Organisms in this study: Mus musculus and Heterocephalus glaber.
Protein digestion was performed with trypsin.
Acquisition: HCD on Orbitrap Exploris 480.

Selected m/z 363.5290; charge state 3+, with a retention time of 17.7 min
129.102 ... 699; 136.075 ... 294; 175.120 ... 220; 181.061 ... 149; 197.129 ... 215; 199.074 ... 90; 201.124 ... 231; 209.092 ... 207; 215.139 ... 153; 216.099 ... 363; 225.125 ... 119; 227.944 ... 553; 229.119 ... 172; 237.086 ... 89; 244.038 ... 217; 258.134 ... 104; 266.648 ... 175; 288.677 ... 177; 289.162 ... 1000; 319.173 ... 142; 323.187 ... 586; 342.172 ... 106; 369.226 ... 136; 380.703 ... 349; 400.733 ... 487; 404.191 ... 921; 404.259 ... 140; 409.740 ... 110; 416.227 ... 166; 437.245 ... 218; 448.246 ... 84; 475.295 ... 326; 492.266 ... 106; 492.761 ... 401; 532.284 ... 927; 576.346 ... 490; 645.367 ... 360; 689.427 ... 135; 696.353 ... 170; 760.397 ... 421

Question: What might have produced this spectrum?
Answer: SQLDLKDNR
Reliability: 99%

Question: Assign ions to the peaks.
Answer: 175.120 y1; 289.162 y2; 404.191 y3; 532.284 y4; 266.648 y4²⁺; 645.367 y5; 323.187 y5²⁺; 760.397 y6; 380.703 y6²⁺; 437.245 y7²⁺; 216.099 b2; 258.134 y4-NH3²⁺; 492.266 y8-H2O²⁺; 492.761 y8-NH3²⁺; 199.074 b2-NH3; 201.124 internal LD-CO; 229.119 internal LD

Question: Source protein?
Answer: Kazrin (Kazn, Q69ZS8, Mus musculus), residues 229 to 237; the same sequence is also encoded elsewhere (other genes: 2).